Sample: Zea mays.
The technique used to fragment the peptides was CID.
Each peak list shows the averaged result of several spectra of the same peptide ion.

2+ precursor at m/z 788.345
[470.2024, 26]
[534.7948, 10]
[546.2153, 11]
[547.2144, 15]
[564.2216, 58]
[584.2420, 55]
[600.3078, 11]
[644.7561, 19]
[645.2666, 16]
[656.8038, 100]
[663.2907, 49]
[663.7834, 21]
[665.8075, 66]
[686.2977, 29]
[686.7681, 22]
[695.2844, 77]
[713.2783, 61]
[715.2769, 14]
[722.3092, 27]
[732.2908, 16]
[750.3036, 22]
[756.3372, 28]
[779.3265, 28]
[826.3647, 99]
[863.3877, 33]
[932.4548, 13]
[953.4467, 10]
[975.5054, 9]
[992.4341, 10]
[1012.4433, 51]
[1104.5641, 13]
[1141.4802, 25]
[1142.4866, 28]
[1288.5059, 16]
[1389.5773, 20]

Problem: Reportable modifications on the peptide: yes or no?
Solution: Yes, it is modified: oxidation on M4 and carbamidomethylation on C11.

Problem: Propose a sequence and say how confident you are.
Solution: SVTM[+15.9949]EWLENYC[+57.0215]K (99%)

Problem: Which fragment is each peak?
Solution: 470.2024 = y3, 546.2153 = b5-H2O, 564.2216 = b5, 584.2420 = y4, 644.7561 = y9^2, 645.2666 = y9^2 isotope, 663.2907 = y10-CH4SO^2, 663.7834 = y10-CH4SO^2 isotope, 686.2977 = b6-CH4SO, 686.7681 = y10-NH3^2, 695.2844 = y10^2, 713.2783 = y5, 722.3092 = a6, 732.2908 = b6-H2O, 750.3036 = b6, 756.3372 = precursor-CH4SO^2, 779.3265 = precursor-H2O^2, 826.3647 = y6, 863.3877 = b7, 992.4341 = b8, 1012.4433 = y7, 1141.4802 = y8, 1142.4866 = y8 isotope, 1288.5059 = y9, 1389.5773 = y10